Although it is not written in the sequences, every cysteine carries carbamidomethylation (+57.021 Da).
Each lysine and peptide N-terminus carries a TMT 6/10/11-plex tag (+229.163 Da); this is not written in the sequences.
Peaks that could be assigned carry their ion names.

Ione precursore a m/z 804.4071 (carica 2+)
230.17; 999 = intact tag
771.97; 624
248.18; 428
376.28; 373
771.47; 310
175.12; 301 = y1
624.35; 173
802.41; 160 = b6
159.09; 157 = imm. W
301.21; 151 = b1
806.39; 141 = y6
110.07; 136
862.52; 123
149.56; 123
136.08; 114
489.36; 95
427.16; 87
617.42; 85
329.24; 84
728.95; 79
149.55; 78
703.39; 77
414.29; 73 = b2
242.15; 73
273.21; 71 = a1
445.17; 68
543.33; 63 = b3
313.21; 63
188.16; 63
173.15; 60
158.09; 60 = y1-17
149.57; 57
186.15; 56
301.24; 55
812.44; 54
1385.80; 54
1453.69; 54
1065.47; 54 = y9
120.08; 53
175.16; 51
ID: ALESGDMNTVWR, 0.90
Elemental formula: C66[13C]4H111N18[15N]O22S; Intensity explained: 37%; Backbone bonds with an ion: 5 of 11; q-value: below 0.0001; Neutral mass: 1606.800 Da; Order taken from the database: S4-D6, M7-W11

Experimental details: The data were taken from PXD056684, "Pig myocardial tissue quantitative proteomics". Sample species: Sus scrofa domesticus. Recorded for this sample: strain: Large White; material: myocardial tissue. The enzyme used for digestion was trypsin. Acquisition: HCD on Orbitrap Fusion.